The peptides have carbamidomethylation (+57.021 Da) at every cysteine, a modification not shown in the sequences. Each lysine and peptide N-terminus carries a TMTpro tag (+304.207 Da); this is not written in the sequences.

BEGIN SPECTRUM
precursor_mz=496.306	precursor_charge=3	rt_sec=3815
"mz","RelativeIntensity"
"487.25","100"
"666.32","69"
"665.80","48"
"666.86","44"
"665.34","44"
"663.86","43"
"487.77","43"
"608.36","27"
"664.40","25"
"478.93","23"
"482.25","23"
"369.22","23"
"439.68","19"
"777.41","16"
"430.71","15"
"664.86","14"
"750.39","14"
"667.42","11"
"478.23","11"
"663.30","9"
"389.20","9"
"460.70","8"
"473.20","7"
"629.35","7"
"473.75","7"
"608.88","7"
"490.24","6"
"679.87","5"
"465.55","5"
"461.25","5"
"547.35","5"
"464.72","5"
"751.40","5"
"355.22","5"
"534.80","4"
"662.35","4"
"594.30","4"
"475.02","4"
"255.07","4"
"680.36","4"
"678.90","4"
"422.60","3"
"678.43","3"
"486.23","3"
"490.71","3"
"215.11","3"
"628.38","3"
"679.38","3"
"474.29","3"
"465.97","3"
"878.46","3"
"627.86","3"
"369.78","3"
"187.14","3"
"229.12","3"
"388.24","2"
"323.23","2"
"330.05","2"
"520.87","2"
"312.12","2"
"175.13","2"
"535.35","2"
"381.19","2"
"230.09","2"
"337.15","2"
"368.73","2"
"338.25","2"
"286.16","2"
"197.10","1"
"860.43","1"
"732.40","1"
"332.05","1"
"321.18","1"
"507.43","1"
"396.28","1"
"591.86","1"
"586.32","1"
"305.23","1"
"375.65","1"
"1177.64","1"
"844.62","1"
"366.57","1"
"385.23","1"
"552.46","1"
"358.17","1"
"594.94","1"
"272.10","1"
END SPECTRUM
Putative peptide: KPSFFPR (very likely)
Modifications: only the fixed ones
Chemical formula: C59[13C]14H113N13[15N]4O15
Matched intensity: 9%
Backbone bonds with an ion: 4 of 6
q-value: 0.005
Source protein: 1-acyl-sn-glycerol-3-phosphate acyltransferase (KY5_5736, A0A291QGZ5)
Location: 169-175
Protein's organism: Streptomyces formicae
Residues whose order the peaks leave open: P2-F4
Peak assignments: y1+ at 175.13; b1++ at 369.22; b4++ at 534.80; b5++ at 608.36; y6+ at 750.39; y6+ isotope at 751.40

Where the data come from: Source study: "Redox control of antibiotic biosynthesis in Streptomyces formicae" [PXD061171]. Origin (species): Streptomyces formicae. Experimental condition: material: whole-cell biomass; medium: SFM agar; time: 5 days growth. enzyme=trypsin. Instrument used: Orbitrap Eclipse. Fragmentation used: CID. MS2 resolution: low (0.5 m/z tolerance).